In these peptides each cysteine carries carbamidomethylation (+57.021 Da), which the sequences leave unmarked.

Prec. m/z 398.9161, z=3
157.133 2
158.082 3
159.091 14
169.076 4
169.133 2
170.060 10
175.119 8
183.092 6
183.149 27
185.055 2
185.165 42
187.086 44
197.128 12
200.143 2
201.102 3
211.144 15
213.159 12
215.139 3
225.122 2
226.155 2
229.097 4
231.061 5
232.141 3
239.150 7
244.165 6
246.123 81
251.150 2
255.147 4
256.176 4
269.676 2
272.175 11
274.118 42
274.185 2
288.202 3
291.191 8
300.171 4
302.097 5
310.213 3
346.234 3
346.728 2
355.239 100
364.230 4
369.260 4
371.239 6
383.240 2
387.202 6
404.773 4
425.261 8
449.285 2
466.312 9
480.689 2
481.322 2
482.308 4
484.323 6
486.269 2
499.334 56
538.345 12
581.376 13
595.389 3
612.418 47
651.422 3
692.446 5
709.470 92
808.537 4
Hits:
- SWIVPLVRPK (0.99)
Modifications: none
Calculated monoisotopic mass: 1193.7285 Da
Mass error: -1.7 ppm
Bond coverage: 6 of 9
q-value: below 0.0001
Species: Ruegeria pomeroyi
Measured neutral mass: 1193.726 Da
Order not shown by the fragments: S1-W2, V7-R8, P9-K10
Assignments: 159.091 [Imm-W]; 169.133 [internal-VP-CO]; 183.149 [internal-PL-CO]; 185.165 [internal-IV-CO]; 197.128 [internal-VP]; 211.144 [internal-PL]; 213.159 [internal-IV]; 226.155 [y2-H2O]; 244.165 [y2]; 246.123 [a2]; 256.176 [internal-VR]; 272.175 [internal-WI-CO]; 274.118 [b2]; 300.171 [internal-WI]; 310.213 [internal-IVP]; 346.728 [y6-NH3²⁺]; 355.239 [y6²⁺]; 369.260 [internal-LVR]; 383.240 [y3-NH3]; 387.202 [b3]; 404.773 [y7²⁺]; 466.312 [internal-PLVR]; 481.322 [y4-H2O]; 482.308 [y4-NH3]; 486.269 [b4]; 499.334 [y4]; 595.389 [y5-NH3]; 612.418 [y5]; 692.446 [y6-NH3]; 709.470 [y6]; 808.537 [y7]

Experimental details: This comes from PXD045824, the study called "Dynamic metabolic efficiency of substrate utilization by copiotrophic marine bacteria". The study covers Alteromonas macleodii and Ruegeria pomeroyi DSS-3. Sample conditions: strain: DSS-3; material: cells; medium: acetate. The sample was digested using trypsin. Data were collected on Orbitrap Fusion.